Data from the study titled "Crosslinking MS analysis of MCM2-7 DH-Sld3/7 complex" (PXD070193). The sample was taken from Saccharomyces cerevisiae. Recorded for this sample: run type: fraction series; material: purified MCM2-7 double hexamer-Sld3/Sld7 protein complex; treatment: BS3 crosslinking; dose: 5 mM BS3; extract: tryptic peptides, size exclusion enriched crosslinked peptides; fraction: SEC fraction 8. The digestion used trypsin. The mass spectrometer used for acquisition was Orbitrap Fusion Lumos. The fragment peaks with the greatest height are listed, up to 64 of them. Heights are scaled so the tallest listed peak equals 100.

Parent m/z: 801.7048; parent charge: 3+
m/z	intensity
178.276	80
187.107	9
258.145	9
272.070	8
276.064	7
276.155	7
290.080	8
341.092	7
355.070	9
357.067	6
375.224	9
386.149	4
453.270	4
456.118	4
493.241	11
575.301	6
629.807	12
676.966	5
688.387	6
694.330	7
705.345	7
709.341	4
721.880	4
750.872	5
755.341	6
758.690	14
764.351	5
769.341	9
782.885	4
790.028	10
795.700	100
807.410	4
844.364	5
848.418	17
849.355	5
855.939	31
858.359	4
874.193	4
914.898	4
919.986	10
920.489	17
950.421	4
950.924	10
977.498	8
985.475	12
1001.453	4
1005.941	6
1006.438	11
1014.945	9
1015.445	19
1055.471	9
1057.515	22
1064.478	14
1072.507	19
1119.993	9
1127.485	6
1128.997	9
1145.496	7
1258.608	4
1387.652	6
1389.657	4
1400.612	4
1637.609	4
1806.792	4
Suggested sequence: EC[Carbamidomethyl]C[Carbamidomethyl]DKPLLEK[Carboxymethyl]SHC[Carbamidomethyl]IAEVEK (75%)
Neutral mass: 2402.093 Da
Assignments: y2 (276.155); y3 (375.224); y5 (575.301); y6 (688.387); y7 (848.418); y8 (985.475); y8 2+ (493.241); y9 (1072.507); y10 (1258.608); y10 2+ (629.807); y11 (1387.652); y11 2+ (694.330); y12 2+ (750.872); y13 2+ (807.410); y14 2+ (855.939); y15 2+ (919.986); y16 2+ (977.498); y17 2+ (1057.515); y17 3+ (705.345); y18 3+ (758.690); b2 (290.080); b9 (1145.496); b13 2+ (858.359); b14 2+ (914.898); b15 2+ (950.421); b16 2+ (1014.945); b17 2+ (1064.478); b18 2+ (1128.997); y2-H2O (258.145); b2-H2O (272.070); b9-H2O (1127.485); b11-H2O (1400.612); b12-H2O 2+ (769.341); b13-H2O 2+ (849.355); b16-H2O 2+ (1005.941); b16-NH3 2+ (1006.438); b18-H2O 2+ (1119.993); parent-H2O 3+ (795.700); int(C[Carbamidomethyl]D) (276.064); int(PLLE) (453.270); y15 2+ 13C (920.489); b15 2+ 13C (950.924); b16 2+ 13C (1015.445)